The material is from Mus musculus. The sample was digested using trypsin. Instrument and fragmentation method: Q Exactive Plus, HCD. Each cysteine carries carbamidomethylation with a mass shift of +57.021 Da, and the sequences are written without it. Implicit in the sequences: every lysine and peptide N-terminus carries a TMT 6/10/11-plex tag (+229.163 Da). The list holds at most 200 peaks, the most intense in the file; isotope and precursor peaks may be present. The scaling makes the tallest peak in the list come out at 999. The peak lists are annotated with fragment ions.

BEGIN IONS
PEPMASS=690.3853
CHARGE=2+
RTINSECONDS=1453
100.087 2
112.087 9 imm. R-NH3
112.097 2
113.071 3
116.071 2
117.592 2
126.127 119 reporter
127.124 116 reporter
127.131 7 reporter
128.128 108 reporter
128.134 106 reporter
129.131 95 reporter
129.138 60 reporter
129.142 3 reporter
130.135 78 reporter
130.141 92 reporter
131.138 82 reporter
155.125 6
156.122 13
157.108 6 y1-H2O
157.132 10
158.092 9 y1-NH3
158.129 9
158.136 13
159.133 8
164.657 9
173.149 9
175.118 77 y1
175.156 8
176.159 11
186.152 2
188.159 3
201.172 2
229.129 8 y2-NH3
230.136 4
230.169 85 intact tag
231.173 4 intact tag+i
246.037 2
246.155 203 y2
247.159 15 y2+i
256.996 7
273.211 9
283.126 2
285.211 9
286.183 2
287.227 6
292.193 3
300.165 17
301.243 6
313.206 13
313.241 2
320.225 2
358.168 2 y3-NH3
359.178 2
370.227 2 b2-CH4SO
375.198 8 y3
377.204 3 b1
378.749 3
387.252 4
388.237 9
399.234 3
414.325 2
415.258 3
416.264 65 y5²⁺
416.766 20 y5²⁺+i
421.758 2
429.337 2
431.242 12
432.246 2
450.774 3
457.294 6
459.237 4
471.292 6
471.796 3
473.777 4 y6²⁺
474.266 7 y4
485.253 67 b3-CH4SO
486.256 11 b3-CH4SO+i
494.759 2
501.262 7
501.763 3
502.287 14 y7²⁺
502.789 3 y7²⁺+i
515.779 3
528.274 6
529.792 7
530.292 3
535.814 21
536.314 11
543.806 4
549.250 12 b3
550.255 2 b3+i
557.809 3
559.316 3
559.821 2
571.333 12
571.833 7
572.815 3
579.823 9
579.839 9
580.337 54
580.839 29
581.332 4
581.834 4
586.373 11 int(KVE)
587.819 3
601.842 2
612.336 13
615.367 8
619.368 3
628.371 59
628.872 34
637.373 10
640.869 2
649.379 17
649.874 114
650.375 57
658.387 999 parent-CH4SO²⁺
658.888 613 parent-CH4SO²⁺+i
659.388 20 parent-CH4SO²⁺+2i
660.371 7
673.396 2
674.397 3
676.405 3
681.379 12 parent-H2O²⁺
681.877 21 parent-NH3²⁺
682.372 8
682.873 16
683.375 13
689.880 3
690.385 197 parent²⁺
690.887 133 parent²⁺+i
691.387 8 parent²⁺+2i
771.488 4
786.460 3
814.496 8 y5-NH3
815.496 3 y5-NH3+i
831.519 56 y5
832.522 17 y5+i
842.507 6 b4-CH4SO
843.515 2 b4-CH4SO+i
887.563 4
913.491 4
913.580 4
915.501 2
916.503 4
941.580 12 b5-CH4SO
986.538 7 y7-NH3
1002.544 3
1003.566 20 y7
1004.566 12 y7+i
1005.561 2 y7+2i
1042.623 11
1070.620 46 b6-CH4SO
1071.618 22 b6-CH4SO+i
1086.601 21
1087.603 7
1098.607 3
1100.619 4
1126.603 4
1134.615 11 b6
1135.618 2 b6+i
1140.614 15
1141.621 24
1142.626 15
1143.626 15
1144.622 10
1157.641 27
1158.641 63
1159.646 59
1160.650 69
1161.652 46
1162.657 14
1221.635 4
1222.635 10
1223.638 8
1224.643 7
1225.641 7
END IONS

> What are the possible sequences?
M(ox)GDKVEAR
Reliability: 98%

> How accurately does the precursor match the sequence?
Expected m/z 690.3895; deviation -6.1 ppm.

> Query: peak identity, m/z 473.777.
Peak at m/z 473.777, assigned y6²⁺: the last 6 residues (DKVEAR), charge 2+.

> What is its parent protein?
Pyruvate carboxylase, mitochondrial (Pc, Q05920), residues 149 to 156 (other genes whose proteins hold it: 1).

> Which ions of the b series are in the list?
b1, b3 and b6.